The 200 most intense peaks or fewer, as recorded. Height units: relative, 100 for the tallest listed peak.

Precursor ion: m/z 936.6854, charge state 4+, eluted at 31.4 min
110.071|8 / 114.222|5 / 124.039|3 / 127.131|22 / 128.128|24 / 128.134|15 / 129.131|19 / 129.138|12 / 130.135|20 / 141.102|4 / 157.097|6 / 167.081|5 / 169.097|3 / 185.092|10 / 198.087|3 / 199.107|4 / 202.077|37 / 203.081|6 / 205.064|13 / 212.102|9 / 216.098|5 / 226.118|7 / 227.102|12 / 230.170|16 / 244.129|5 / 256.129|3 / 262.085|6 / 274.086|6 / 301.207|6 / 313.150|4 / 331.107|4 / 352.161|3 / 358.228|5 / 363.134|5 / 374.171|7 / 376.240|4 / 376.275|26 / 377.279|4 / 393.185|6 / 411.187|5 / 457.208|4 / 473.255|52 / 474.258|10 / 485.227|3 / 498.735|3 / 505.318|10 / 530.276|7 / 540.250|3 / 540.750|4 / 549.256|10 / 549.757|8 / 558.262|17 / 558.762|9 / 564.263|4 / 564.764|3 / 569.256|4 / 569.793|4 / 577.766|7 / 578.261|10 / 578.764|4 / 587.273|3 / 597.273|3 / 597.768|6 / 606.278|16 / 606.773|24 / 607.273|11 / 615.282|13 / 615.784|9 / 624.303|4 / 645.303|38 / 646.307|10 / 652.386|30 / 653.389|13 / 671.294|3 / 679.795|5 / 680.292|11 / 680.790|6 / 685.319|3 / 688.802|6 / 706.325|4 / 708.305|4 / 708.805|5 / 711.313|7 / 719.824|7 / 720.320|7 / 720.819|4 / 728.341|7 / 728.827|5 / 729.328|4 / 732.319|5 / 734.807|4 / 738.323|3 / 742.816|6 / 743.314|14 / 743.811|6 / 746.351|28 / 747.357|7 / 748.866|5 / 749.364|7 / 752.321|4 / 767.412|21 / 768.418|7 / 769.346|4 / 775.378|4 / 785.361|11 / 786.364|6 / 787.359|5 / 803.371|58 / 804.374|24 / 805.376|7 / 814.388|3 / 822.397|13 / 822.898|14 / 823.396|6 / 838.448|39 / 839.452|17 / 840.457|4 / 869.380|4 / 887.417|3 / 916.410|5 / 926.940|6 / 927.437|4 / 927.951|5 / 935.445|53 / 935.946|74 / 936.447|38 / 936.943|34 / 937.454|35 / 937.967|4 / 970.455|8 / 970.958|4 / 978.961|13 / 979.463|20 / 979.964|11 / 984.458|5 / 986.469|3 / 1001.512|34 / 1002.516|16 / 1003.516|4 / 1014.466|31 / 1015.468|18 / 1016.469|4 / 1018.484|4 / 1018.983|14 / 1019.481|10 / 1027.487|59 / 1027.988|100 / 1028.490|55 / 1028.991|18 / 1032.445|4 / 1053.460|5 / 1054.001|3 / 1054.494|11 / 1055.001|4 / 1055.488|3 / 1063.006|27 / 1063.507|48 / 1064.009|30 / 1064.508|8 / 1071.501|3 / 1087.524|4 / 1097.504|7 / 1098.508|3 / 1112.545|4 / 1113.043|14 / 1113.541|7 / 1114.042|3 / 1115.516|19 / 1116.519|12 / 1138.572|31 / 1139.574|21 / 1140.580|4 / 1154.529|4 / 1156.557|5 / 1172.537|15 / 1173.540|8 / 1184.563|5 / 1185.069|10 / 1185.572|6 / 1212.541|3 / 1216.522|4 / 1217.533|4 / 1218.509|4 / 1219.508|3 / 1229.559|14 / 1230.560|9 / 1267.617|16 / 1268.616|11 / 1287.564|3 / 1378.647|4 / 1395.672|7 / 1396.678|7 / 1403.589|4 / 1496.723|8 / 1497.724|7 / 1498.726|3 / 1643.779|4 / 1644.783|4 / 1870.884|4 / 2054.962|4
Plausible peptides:
- (tmt)-AGN(deam)GDTGPNTGGM(ox)GSVAPSPEFTQEHYADFEK(tmt): confident
PTMs: a TMT 6/10/11-plex tag on the N-terminus, deamidation on N3, oxidation on M13 and a TMT 6/10/11-plex tag on K32; Precursor mass error: +0.7 ppm; Matched intensity: 69%; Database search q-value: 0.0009; Protein match: Phosphoribosylamine--glycine ligase (purD, A0A0N0ZY82); Observed mass: 3742.712 Da
Peak identities:
y1 376.275
y2 505.318
y3 652.386
y4 767.412
y5 838.448
y6 1001.512
y7 1138.572
y7^2+ 569.793
y8 1267.617
y9 1395.672
y10 1496.723
y10^2+ 748.866
y11 1643.779
y11^2+ 822.397
y14^2+ 978.961
y15^2+ 1027.487
y16^2+ 1063.006
y17^2+ 1112.545
y19^2+ 1184.563
b1 301.207
b2 358.228
b3 473.255
b4 530.276
b5 645.303
b6 746.351
b7 803.371
b9 1014.466
b10 1115.516
b11 1172.537
b12 1229.559
y9-17 1378.647
y13-17^2+ 926.940
y14-17^2+ 970.455
y15-18^2+ 1018.484
y15-17^2+ 1018.983
y16-18^2+ 1054.001
y16-17^2+ 1054.494
b6-18 728.341
b7-18 785.361
b10-18 1097.504
b11-18 1154.529
b12-17 1212.541
a7 775.378
a9 986.469
a10 1087.524
int. AP-28 141.102
int. PS-28 157.097
int. PS-18 167.081
int. AP 169.097
int. PS 185.092
int. NT-18 198.087
int. PE-28 199.107
int. GM(ox) 205.064
int. PN 212.102
int. NT 216.098
int. GSV-18 226.118
int. PE 227.102
int. GSV 244.129
int. TGP 256.129
int. GGM(ox) 262.085
int. PNT 313.150
int. TGGM(ox) 363.134
int. PEF 374.171
int. PSPE 411.187
int. PEFTQE 732.319
H immonium 110.071
intact tag 230.170
tag reporter 127.131
tag reporter 128.128
tag reporter 128.134
tag reporter 129.131
tag reporter 129.138
tag reporter 130.135
y1 isotope 377.279
b3 isotope 474.258
b5 isotope 646.307
y3 isotope 653.389
b6 isotope 747.357
y10^2+ isotope 749.364
y4 isotope 768.418
b7-18 isotope 786.364
b7 isotope 804.374
b7 2nd isotope 805.376
y11^2+ isotope 822.898
y11^2+ 2nd isotope 823.396
y5 isotope 839.452
y5 2nd isotope 840.457
y13-17^2+ isotope 927.437
y14-17^2+ isotope 970.958
y14^2+ isotope 979.463
y14^2+ 2nd isotope 979.964
y6 isotope 1002.516
y6 2nd isotope 1003.516
b9 isotope 1015.468
b9 2nd isotope 1016.469
y15-17^2+ isotope 1019.481
y15^2+ isotope 1027.988
y15^2+ 2nd isotope 1028.490
y15^2+ 3rd isotope 1028.991
y16-17^2+ isotope 1055.001
y16^2+ isotope 1063.507
y16^2+ 2nd isotope 1064.009
y16^2+ 3rd isotope 1064.508
b10-18 isotope 1098.508
b10 isotope 1116.519
y7 isotope 1139.574
y7 2nd isotope 1140.580
b11 isotope 1173.540
y19^2+ isotope 1185.069
y19^2+ 2nd isotope 1185.572
b12 isotope 1230.560
y8 isotope 1268.616
y9 isotope 1396.678
y10 isotope 1497.724
y10 2nd isotope 1498.726
y11 isotope 1644.783

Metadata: Organism: Chryseobacterium sp. P567. The sample: strain: WX1; material: cells; time: 24 h; medium: doxycycline degradation medium. The protease here was trypsin. Spectra from Orbitrap Exploris 480, fragmentation method HCD.